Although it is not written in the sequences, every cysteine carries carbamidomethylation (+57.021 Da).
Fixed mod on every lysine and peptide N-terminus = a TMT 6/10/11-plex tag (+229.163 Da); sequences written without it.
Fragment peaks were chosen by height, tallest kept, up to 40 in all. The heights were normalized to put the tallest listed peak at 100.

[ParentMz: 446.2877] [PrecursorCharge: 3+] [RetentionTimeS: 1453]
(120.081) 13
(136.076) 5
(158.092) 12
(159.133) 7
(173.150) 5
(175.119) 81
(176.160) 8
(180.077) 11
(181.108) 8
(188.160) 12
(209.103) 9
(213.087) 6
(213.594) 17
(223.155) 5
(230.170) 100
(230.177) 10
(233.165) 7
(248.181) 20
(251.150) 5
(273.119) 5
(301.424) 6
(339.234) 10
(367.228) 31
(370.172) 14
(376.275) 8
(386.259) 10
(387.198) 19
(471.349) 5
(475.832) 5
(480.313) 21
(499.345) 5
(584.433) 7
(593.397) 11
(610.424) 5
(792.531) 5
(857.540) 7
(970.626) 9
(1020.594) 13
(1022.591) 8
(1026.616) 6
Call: HLLKPDR (0.90) or HLIKPDR (0.10)
PTMs: only the fixed ones
Molecular formula: C55[13C]8H107N15[15N]2O14
Calculated monoisotopic mass: 1335.8392 Da
Mass error: +1.5 ppm
Bond coverage: 5 of 6
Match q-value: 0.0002
Measured neutral mass: 1335.841 Da
Peaks accounted for for the first candidate: 158.092 -> y1-NH3, 175.119 -> y1, 213.087 -> internal-PD, 230.170 -> intact tag, 273.119 -> y2-NH3, 339.234 -> a1, 367.228 -> b1, 370.172 -> y3-NH3, 387.198 -> y3, 471.349 -> internal-LK, 475.832 -> b4++, 480.313 -> b2, 584.433 -> internal-LLK, 593.397 -> b3, 857.540 -> y5, 970.626 -> y6

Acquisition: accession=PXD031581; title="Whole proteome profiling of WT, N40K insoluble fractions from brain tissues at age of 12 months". Sample origin: Mus musculus. The peptides result from digestion with trypsin. Precursors were fragmented using HCD; instrument: Q Exactive HF.